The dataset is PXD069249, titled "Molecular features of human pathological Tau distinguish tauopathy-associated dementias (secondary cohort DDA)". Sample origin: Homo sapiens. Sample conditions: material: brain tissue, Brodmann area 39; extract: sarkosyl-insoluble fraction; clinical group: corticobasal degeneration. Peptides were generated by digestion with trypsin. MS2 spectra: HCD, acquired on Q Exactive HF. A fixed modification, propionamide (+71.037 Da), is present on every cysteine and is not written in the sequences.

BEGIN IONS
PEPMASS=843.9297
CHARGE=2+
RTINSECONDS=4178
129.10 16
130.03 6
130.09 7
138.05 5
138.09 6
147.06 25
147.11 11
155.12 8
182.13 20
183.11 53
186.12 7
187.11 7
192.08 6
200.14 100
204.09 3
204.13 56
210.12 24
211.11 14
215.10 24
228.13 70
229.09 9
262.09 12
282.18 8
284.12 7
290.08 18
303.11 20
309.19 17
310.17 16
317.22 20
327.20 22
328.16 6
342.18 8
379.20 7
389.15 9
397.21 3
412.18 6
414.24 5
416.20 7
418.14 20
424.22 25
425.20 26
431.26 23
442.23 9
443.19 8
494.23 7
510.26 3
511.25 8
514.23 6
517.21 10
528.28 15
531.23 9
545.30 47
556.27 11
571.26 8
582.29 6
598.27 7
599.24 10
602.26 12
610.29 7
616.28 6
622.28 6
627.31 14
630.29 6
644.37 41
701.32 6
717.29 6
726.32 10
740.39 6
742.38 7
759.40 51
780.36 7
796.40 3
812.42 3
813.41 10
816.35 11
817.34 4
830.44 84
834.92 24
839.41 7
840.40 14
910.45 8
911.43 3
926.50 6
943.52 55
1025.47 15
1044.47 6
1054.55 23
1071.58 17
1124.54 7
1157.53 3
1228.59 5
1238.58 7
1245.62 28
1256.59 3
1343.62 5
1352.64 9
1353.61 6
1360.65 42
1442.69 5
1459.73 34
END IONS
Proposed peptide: QVVDCQLADVNNIGK
Match probability: 0.99
Modifications: only the fixed ones
Elemental formula: C70H119N21O25S
Error: +2.5 ppm
Explained intensity: 80%
Backbone bonds with an ion: 13 of 14
Explained peaks:
mz,ion
147.11,y1 +K
204.13,y2 +G
317.22,y3 +I
431.26,y4 +N
545.30,y5 +N
644.37,y6 +V
759.40,y7 +D
830.44,y8 +A
943.52,y9 +L
1071.58,y10 +Q
1245.62,y11 +C
1360.65,y12 +D
1459.73,y13 +V
228.13,b2 +QV
327.20,b3 +V
442.23,b4 +D
616.28,b5 +C
1256.59,b11
129.10,y1-H2O
130.09,y1-NH3
186.12,y2-H2O
187.11,y2-NH3
414.24,y4-NH3
528.28,y5-NH3
742.38,y7-NH3
813.41,y8-NH3
926.50,y9-NH3
1054.55,y10-NH3
1228.59,y11-NH3
1343.62,y12-NH3
1442.69,y13-NH3
210.12,b2-H2O
211.11,b2-NH3
309.19,b3-H2O
310.17,b3-NH3
424.22,b4-H2O
425.20,b4-NH3
598.27,b5-H2O
599.24,b5-NH3
726.32,b6-H2O
839.41,b7-H2O
840.40,b7-NH3
910.45,b8-H2O
911.43,b8-NH3
1025.47,b9-H2O
1124.54,b10-H2O
1238.58,b11-H2O
1352.64,b12-H2O
1353.61,b12-NH3
200.14,a2
834.92,precursor-H2O²⁺
215.10,internal-VD
229.09,internal-NN
262.09,internal-DC-CO
290.08,internal-DC
303.11,internal-CQ
328.16,internal-VNN
342.18,internal-NNI
389.15,internal-VDC
416.20,internal-CQL
418.14,internal-DCQ
443.19,internal-DVNN
517.21,internal-VDCQ
531.23,internal-DCQL